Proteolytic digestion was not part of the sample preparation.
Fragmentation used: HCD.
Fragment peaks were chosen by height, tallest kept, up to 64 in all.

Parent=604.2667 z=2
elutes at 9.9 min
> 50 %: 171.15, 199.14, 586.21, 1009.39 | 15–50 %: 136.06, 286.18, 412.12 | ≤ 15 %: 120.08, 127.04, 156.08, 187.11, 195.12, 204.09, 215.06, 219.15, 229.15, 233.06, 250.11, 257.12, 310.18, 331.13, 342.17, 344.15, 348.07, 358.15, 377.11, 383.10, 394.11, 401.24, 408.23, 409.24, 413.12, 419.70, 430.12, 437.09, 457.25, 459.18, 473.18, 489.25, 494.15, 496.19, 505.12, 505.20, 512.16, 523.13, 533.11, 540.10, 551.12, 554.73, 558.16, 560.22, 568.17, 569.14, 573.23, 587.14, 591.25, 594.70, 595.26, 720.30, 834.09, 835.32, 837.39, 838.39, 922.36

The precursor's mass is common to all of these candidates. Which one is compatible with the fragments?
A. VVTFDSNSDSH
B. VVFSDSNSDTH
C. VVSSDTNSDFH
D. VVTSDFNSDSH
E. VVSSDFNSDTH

VVSSDFNSDTH, listed as E. Matching b and y ions: 5 for A, 8 for B, 9 for C, 5 for D and 12 for E.

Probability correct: 99%
Annotated peaks: 120.08 is immonium F; 156.08 is y1; 171.15 is a2; 187.11 is internal VS; 199.14 is b2; 257.12 is y2; 286.18 is b3; 459.18 is y4; 496.19 is y9-H2O++; 505.20 is y9++; 554.73 is y10++; 573.23 is y5; 595.26 is parent-H2O++; 720.30 is y6; 835.32 is y7; 922.36 is y8; 1009.39 is y9